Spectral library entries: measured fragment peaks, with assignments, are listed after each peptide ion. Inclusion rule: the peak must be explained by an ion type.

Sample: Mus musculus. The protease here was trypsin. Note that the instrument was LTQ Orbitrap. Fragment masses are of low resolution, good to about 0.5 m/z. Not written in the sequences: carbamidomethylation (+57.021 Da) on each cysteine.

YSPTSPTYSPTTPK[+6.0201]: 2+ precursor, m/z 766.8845
1282.4 | 497 = y12+
1185.5 | 299 = y11+
1084.4 | 1077 = y10+
997.3 | 3288 = y9+
757.9 | 316 = precursor-H2O++
685.2 | 357 = y13++
641.6 | 9999 = y12++
636.3 | 516 = y6+
632.7 | 1089 = y12-H2O++
549.3 | 327 = y5+
536.1 | 614 = b5+
533.7 | 864 = y10-H2O++
518.2 | 579 = b5-H2O+
P(correct): 0.99

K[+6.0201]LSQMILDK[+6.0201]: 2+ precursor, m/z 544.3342
954.4 | 2164 = y8+ isotope
953.4 | 6917 = y8+
936.4 | 1125 = b8+ isotope
935.4 | 3712 = b8+
918.4 | 895 = b8-NH3+
841.3 | 1999 = y7+ isotope
840.4 | 7018 = y7+
821.4 | 409 = b7+ isotope
820.4 | 1849 = b7+
803.4 | 285 = b7-NH3+
753.3 | 541 = y6+
708.4 | 290 = b6+ isotope
707.4 | 1316 = b6+
625.2 | 1061 = y5+
594.4 | 299 = b5+
577.3 | 334 = b5-NH3+
535.1 | 9999 = precursor-H2O++
494.3 | 693 = y4+
446.2 | 449 = b4-NH3+
381.2 | 1126 = y3+
268.3 | 1219 = y2+
P(correct): 0.99